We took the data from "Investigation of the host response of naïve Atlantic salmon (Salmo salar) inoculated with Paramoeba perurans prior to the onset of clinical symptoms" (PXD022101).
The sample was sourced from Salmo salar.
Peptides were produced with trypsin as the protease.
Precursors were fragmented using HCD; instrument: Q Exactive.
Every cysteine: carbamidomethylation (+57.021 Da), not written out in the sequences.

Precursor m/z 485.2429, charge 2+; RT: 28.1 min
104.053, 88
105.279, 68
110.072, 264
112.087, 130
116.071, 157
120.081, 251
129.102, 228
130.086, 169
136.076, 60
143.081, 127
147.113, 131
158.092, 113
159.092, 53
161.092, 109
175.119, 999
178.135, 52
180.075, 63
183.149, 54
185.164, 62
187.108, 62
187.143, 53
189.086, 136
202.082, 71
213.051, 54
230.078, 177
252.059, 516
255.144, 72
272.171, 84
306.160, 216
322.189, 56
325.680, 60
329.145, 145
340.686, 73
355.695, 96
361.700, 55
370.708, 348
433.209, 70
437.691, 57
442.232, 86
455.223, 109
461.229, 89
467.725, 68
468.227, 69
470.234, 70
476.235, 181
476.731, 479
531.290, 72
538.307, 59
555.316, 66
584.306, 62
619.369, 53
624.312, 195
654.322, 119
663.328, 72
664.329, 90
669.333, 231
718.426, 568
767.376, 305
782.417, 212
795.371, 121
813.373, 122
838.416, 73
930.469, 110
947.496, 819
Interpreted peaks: none
Candidate sequences: not identified